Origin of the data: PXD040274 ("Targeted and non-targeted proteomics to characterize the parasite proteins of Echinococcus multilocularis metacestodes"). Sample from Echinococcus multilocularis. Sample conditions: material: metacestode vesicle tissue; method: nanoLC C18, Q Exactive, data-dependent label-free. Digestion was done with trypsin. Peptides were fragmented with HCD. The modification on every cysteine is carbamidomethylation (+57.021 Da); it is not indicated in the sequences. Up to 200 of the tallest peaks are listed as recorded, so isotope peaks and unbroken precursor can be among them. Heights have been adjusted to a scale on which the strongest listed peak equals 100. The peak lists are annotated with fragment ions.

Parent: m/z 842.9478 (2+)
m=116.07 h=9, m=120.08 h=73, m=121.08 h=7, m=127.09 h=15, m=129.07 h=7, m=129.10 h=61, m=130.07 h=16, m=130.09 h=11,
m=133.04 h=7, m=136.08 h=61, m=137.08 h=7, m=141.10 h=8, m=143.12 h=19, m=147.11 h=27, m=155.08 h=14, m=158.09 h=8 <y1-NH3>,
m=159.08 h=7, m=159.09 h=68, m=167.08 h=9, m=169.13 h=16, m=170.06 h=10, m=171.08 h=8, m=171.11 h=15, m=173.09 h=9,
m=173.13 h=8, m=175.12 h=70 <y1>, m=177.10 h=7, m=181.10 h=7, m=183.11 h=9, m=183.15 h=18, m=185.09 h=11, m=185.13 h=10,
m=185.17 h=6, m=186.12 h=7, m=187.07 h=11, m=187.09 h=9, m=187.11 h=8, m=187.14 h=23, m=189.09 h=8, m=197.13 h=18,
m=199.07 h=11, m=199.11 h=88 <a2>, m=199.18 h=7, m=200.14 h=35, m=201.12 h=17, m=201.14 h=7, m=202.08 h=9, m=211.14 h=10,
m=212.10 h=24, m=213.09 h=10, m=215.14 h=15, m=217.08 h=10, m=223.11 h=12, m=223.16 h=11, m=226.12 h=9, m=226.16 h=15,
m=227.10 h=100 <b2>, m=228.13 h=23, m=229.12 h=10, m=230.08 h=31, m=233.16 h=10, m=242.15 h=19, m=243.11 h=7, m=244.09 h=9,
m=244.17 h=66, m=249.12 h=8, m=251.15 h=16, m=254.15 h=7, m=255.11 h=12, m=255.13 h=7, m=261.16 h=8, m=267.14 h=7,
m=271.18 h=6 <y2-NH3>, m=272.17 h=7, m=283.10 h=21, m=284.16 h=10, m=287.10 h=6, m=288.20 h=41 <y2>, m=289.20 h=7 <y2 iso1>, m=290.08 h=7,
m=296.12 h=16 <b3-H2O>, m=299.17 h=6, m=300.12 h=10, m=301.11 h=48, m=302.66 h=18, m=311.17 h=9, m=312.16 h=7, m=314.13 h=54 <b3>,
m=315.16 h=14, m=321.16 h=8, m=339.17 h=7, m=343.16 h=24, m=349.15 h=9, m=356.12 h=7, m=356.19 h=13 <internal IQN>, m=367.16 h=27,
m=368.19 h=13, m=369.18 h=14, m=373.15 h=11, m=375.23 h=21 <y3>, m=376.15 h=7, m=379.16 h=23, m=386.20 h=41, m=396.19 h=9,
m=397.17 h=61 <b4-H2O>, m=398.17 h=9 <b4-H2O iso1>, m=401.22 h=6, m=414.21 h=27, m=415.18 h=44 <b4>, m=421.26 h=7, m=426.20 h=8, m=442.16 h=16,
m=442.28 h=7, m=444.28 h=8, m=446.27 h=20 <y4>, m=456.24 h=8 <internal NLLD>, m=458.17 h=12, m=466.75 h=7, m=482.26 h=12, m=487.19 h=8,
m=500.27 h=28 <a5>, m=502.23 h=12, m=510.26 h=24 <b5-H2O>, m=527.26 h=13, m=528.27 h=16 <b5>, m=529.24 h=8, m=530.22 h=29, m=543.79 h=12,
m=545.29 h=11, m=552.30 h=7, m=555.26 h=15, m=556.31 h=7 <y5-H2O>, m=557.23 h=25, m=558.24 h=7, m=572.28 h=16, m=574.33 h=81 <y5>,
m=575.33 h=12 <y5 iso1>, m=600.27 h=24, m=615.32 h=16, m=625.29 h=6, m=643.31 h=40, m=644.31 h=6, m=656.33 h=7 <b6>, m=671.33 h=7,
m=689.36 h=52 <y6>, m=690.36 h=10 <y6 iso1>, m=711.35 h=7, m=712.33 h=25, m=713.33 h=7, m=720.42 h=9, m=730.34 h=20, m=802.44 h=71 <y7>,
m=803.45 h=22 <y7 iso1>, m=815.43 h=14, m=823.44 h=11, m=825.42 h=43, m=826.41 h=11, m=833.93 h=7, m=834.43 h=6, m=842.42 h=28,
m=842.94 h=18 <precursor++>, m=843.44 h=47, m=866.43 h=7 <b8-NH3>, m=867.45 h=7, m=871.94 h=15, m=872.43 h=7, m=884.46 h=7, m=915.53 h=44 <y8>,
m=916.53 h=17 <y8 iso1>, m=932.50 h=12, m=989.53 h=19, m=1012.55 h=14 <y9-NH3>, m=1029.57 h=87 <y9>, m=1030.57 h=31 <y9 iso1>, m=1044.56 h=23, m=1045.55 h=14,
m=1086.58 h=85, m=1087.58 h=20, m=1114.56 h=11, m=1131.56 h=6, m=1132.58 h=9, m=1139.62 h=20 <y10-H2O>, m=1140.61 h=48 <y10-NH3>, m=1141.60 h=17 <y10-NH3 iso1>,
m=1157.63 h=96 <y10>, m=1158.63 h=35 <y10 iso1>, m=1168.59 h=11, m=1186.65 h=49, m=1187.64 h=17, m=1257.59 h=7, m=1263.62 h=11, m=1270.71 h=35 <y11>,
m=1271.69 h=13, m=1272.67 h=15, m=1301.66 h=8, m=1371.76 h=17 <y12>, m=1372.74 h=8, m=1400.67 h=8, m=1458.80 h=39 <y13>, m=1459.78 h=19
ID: PESTIQNLLDQASLR (99%)
Calculated mass: 1683.8792 Da
Explained intensity: 37%
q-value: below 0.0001
Measured neutral mass: 1683.881 Da